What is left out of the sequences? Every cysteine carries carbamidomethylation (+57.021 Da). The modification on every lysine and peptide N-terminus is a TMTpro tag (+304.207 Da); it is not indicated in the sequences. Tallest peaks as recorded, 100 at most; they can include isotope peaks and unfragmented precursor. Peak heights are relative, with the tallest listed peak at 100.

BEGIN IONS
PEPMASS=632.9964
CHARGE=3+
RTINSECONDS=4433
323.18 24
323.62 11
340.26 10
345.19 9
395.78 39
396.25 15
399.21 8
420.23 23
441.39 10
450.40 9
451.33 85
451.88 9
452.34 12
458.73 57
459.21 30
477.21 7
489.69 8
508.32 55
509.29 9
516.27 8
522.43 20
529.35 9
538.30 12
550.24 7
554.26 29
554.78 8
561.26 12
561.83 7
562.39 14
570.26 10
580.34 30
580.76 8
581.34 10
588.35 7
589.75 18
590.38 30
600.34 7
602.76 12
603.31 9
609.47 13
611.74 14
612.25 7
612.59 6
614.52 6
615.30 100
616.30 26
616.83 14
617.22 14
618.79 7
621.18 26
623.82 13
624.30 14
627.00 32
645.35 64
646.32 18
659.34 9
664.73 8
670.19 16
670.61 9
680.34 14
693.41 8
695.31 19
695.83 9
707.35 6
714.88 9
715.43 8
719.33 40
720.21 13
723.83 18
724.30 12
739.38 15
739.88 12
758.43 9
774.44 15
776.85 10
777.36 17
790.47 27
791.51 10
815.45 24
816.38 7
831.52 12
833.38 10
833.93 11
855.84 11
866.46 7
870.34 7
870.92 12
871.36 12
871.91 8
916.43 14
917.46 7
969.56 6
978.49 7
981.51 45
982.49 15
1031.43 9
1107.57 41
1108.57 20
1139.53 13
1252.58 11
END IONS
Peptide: N[Deamidated]GLEFDTGIHYIGR (prob. 99%)
Theoretical neutral mass: 1895.9702 Da
Matched intensity: 37%
Cleavages seen: 12 of 13
Protein match: All-trans-retinol 13,14-reductase (RETSAT, Q6NUM9)
Location: 112-125
Organism: Homo sapiens
Observed mass: 1895.967 Da
Peaks accounted for: y5^2 at 323.18 | y3 at 345.19 | b1 at 420.23 | y8^2 at 458.73 | b2 at 477.21 | y4 at 508.32 | y4 M+1 at 509.29 | y9^2 at 516.27 | a3 at 562.39 | b8^2 at 570.26 | y10^2 at 589.75 | b3 at 590.38 | y5 at 645.35 | y5 M+1 at 646.32 | b10^2 at 695.31 | b4 at 719.33 | b4 M+1 at 720.21 | y13^2 at 739.38 | y6 at 758.43 | b11^2 at 777.36 | y7 at 815.45 | y7 M+1 at 816.38 | b12^2 at 833.38 | b5 at 866.46 | y8 at 916.43 | y8 M+1 at 917.46 | b6 at 981.51 | b6 M+1 at 982.49 | y9 at 1031.43 | b8 at 1139.53 | b9 at 1252.58

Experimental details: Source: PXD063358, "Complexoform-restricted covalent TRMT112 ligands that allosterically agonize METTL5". Organism(s): Homo sapiens. Chemical proteomic (activity-based protein profiling) study of bicyclopyrrolidine acrylamide stereoprobes to find proteins they engage stereoselectively in human cancer cells, leading to a TRMT112 ligand that acts only in the METTL5 complex. These runs are fractions of one TMT multiplex from protein-directed ABPP in Ramos cells pretreated with non-alkyne competitors or DMSO and then with stereomatched alkyne probes. Conditions of this sample: strain: Ramos; material: cells; extract: streptavidin enrichment of probe-labelled proteins (protein-directed ABPP); method: TMT multiplex, MS3, Orbitrap; multiplexed conditions: DMSO or competitors FWG-1A, FWG-1B, FWG-2A, FWG-2B (50 µM, 3 h) followed by alkyne probes FWG-3A, FWG-3B, FWG-4A, FWG-4B (10 µM, 1 h); fraction: 06. Protease: trypsin. Fragmentation type: CID. Fragments were measured at unit resolution, so match them within 0.5 m/z.